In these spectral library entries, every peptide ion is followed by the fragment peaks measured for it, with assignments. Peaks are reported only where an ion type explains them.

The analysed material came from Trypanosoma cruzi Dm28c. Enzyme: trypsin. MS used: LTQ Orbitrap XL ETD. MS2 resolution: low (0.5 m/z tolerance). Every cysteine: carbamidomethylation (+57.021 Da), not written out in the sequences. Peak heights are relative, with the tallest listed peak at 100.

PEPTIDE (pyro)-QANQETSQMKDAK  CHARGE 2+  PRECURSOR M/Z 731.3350
297.2;26 <b3>
408.2;18 <b4-NH3>
425.3;37 <b4>
461.4;22 <y4>
554.4;42 <b5>
592.3;37 <y5>
623.0;20 <b11++>
638.4;23 <b6-NH3>
655.3;25 <b6>
702.4;26 <y6-H2O>
703.4;35 <y6-NH3>
704.3;18 <y6-NH3 isotope>
807.5;61 <y7>
808.4;22 <y7 isotope>
908.5;100 <y8>
909.5;33 <y8 isotope>
1037.6;34 <y9>
1038.6;20 <y9 isotope>
1227.6;24 <b11-NH3>
1244.5;91 <b11>
1245.6;39 <b11 isotope>
Match probability: 0.99

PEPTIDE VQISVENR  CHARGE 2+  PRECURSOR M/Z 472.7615
211.1;10 <b2-NH3>
228.1;39 <b2>
289.1;8 <y2>
341.3;25 <b3>
423.4;14 <y7++>
604.4;49 <y5>
717.5;100 <y6>
718.5;22 <y6 isotope>
Match probability: 0.95